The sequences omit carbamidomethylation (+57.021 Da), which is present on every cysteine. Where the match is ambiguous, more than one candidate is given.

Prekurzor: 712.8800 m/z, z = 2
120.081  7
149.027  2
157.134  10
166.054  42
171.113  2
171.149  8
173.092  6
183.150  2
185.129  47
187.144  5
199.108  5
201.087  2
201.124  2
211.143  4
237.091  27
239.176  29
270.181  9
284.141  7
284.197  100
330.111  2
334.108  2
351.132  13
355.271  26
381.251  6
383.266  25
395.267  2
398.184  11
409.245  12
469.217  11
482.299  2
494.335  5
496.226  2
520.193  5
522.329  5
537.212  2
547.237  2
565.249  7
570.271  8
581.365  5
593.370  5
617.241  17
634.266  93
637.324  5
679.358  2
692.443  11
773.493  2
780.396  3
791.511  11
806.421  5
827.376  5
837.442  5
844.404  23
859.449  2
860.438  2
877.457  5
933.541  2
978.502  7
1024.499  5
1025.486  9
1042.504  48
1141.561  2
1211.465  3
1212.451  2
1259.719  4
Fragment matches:
- y1, 166.05
- y2, 237.09
- y3, 351.13
- y4, 537.21
- y5, 634.27
- y7, 844.40
- y9, 1042.50
- b3, 284.20
- b4, 383.27
- b6, 581.37
- b8, 791.51
- b12, 1259.72
- y2-CH4SO, 173.09
- y3-NH3, 334.11
- y5-CH4SO, 570.27
- y5-NH3, 617.24
- y7-NH3, 827.38
- y9-CH4SO, 978.50
- y9-H2O, 1024.50
- y9-NH3, 1025.49
- b8-H2O, 773.49
- a4, 355.27
- internal VA, 171.11
- internal PL-CO, 183.15
- internal PT, 199.11
- internal PL, 211.14
- internal VAV, 270.18
- internal PW, 284.14
- internal PWN, 398.18
- internal PTPL, 409.25
- internal PWNA, 469.22
- internal PLPWNA, 679.36
Suggested sequence: IVAVPTPLPWNAM[Oxidation]
Confidence: highly likely, 90%
Modified residues: oxidation on M13; Monoisotopic mass: 1423.7534 Da; Error: -5.5 ppm; Bonds covered: 8 of 12; Species: Homo sapiens; Precursor neutral mass: 1423.745 Da; Order not fixed by the main ion series: I1-A3, P5-T6, P7-L8

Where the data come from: Organism of origin: Homo sapiens. Fragmentation: HCD.